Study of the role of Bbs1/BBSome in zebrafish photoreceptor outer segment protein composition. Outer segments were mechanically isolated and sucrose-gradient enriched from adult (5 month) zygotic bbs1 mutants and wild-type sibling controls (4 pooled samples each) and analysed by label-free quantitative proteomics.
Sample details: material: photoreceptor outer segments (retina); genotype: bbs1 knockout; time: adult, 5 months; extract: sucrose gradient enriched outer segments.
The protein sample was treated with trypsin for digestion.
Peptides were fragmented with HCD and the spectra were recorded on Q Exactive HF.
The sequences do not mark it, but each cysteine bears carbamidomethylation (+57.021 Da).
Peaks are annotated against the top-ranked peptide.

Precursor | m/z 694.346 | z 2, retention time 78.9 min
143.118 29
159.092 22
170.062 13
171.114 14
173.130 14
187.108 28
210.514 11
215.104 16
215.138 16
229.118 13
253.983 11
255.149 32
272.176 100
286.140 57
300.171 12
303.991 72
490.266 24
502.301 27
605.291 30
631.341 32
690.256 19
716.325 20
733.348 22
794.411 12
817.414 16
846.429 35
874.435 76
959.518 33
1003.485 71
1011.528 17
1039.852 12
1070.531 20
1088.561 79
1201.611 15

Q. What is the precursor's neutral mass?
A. A neutral mass of 1386.677 Da follows from (m/z − 1.00728) × 2.

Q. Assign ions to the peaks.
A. y7+ 874.435; y8+ 1003.485; b3+ 286.140; y5+ 631.341; a2+ 143.118; y4+ 502.301; immonium W 159.092; y6+ 817.414; b2+ 171.114

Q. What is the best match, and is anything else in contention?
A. GLDVEGWEVVER (0.99)

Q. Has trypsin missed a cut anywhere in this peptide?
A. Missed cleavages: none.

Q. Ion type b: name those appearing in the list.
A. b2 and b3.